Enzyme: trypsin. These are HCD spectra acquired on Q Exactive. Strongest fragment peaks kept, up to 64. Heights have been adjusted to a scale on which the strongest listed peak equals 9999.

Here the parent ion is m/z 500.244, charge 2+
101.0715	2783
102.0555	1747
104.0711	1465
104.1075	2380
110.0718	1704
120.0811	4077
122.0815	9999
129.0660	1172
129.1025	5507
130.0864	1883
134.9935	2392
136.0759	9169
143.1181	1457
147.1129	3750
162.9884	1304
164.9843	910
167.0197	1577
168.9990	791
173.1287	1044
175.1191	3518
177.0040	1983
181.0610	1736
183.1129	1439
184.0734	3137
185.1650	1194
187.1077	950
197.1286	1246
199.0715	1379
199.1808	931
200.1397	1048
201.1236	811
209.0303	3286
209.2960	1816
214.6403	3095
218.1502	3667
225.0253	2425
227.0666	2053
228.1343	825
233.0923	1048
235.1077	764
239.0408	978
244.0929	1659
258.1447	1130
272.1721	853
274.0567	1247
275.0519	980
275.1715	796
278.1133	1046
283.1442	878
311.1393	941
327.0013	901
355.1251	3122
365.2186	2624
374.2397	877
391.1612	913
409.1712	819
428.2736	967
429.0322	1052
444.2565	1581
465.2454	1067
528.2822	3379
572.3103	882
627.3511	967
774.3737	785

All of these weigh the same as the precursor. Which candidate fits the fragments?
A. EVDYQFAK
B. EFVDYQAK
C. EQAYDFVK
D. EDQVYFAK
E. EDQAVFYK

D, i.e. EDQVYFAK.

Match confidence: secure
Peak labels:
* 101.0715 = immonium Q
* 102.0555 = a1
* 120.0811 = immonium F
* 129.1025 = y1-H2O
* 130.0864 = y1-NH3
* 136.0759 = immonium Y
* 147.1129 = y1
* 200.1397 = y2-H2O
* 201.1236 = y2-NH3
* 218.1502 = y2
* 227.0666 = b2-H2O
* 355.1251 = b3-H2O
* 365.2186 = y3
* 528.2822 = y4
* 627.3511 = y5